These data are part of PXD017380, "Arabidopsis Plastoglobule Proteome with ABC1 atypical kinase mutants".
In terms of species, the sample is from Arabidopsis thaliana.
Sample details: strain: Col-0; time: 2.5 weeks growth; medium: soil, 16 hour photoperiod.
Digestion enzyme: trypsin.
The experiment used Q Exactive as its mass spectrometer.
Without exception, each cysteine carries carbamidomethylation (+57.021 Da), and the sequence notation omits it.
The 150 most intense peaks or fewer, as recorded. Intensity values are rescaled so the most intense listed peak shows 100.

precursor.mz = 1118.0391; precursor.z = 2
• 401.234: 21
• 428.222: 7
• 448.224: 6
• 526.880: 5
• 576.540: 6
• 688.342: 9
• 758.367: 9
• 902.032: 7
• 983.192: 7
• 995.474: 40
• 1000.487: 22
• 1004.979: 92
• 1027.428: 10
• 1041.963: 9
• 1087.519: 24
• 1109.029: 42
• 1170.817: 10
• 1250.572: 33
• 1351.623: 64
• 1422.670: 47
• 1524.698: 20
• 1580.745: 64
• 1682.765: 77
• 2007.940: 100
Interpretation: QVPTGATGTATYSGNAAQGTPER - 90%
PTMs: none
Calculated monoisotopic mass: 2234.0564 Da
Bonds covered: 8 of 22
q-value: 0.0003
Measured neutral mass: 2234.064 Da
Stretches of unproven order: Q1-V2, P3-T7, G8-T9, G14-A16, A17-R23
Fragment matches:
758.367  y7
995.474  y21-18^2
1000.487  y10
1087.519  y11
1109.029  prec-18^2
1250.572  y12
1351.623  y13
1422.670  y14
1580.745  y16
2007.940  y21